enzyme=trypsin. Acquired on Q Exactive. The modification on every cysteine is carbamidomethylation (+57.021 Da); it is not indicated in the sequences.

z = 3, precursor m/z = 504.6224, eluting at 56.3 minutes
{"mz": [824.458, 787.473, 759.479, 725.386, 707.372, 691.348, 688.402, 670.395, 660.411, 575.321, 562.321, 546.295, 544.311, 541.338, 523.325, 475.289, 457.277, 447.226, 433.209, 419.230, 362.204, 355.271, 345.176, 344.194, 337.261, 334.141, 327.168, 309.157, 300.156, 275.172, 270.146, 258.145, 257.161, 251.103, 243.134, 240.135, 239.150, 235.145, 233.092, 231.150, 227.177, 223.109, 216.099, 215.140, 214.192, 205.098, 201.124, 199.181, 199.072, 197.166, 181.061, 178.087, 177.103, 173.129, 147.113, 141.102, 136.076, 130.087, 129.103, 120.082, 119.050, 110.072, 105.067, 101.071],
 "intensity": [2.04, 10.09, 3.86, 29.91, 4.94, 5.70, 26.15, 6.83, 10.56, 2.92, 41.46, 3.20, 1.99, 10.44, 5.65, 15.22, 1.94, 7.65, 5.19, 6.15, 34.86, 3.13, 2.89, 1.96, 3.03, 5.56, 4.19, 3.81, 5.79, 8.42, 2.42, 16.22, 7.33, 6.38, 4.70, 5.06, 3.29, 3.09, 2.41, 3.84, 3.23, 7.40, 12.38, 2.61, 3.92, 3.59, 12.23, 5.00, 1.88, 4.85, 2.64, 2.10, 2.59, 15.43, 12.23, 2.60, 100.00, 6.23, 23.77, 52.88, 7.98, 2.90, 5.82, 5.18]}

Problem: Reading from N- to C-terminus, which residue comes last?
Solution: Lysine, i.e. K.

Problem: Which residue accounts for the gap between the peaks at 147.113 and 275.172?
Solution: Taking the difference yields 128.059, in agreement with glutamine (Q), residue mass 128.059.

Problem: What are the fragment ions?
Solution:
  147.113 y1 +K
  275.172 y2 +Q
  362.204 y3 +S
  475.289 y4 +L
  562.321 y5 +S
  725.386 y6 +Y
  824.458 y7 +V
  355.271 b3 +KLL
  541.338 b5 +EG
  688.402 b6 +F
  787.473 b7 +V
  129.103 y1-H2O
  130.087 y1-NH3
  257.161 y2-H2O
  258.145 y2-NH3
  344.194 y3-H2O
  345.176 y3-NH3
  457.277 y4-H2O
  544.311 y5-H2O
  707.372 y6-H2O
  337.261 b3-H2O
  523.325 b5-H2O
  670.395 b6-H2O
  214.192 a2
  660.411 a6
  759.479 a7
  173.129 int(SL-CO)
  177.103 int(GF-CO)
  199.181 int(LL-CO)
  201.124 int(SL)
  205.098 int(GF)
  215.140 int(LE-CO)
  216.099 int(SQ)
  223.109 int(YS-CO)
  227.177 int(LL)
  233.092 int(YS-H2O)
  243.134 int(LE)
  251.103 int(YS)
  300.156 int(LEG)
  334.141 int(EGF)
  433.209 int(EGFV)
  447.226 int(LEGF)
  101.071 Imm-Q
  120.082 Imm-F
  136.076 Imm-Y

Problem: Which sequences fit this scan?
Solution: KLLEGFVYSLSQK [99%]

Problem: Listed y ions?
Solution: y1, y2, y3, y4, y5, y6 and y7.

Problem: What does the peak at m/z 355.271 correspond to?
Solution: At m/z 355.271: b3, corresponding to the first 3 residues (KLL), charge 1+.